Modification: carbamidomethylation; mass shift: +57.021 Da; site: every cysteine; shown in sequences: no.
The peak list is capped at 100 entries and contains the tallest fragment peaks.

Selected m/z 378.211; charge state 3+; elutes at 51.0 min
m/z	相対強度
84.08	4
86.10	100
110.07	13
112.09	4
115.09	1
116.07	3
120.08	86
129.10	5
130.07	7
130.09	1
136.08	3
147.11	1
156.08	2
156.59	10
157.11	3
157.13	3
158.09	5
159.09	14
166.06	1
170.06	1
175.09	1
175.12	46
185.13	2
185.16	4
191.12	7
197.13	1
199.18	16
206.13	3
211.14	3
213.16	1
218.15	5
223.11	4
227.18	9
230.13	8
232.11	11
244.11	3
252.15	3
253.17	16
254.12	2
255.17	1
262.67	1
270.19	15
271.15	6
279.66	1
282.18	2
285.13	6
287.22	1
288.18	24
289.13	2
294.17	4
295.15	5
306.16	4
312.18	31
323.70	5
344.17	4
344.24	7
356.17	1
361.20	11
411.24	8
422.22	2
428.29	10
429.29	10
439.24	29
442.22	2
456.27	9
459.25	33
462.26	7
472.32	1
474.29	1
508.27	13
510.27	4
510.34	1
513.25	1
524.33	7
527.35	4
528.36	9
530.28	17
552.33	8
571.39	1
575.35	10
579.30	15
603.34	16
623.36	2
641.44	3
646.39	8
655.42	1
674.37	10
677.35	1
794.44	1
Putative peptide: LRWFAFHR, probability 0.99
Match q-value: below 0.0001
Precursor neutral mass: 1131.611 Da
Fragment assignments:
  175.12 y1
  312.18 y2
  156.59 y2^2
  459.25 y3
  230.13 y3^2
  530.28 y4
  677.35 y5
  510.27 y7^2
  270.19 b2
  456.27 b3
  603.34 b4
  674.37 b5
  157.11 y1-18
  158.09 y1-17
  294.17 y2-18
  295.15 y2-17
  442.22 y3-17
  513.25 y4-17
  253.17 b2-17
  439.24 b3-17
  575.35 a4
  646.39 a5
  285.13 int FH
  356.17 int AFH
  86.10 imm(L/I)
  110.07 imm(H)
  112.09 imm(R-17)
  120.08 imm(F)
  159.09 imm(W)

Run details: The sample analysed here came from Myxococcus xanthus DK 1622. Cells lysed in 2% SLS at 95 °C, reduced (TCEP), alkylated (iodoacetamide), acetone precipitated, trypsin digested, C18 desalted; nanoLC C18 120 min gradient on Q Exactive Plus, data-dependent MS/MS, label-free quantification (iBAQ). Experimental condition: strain: DK1622 derivative. The enzyme used for digestion was trypsin.